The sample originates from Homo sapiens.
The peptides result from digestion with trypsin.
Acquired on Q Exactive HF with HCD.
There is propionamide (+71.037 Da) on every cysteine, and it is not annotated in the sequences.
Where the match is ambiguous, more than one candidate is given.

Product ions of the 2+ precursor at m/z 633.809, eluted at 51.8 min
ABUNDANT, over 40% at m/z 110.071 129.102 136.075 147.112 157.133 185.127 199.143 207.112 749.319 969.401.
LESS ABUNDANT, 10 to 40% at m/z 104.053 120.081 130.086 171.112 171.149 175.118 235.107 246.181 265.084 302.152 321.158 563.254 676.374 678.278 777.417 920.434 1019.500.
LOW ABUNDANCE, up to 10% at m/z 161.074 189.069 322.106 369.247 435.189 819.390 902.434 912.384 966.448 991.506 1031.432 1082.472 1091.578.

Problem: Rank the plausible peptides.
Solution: {"ALLGYADNQCK": 0.99}

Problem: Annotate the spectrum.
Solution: {"y1": 147.112, "y2": 321.158, "y4": 563.254, "y5": 678.278, "y6": 749.319, "y7": 912.384, "y8": 969.401, "y9": 1082.472, "b2": 185.127, "y1-H2O": 129.102, "y1-NH3": 130.086, "a2": 157.133, "internal LG": 171.112, "internal YA-CO": 207.112, "internal YA": 235.107, "Y immonium": 136.075}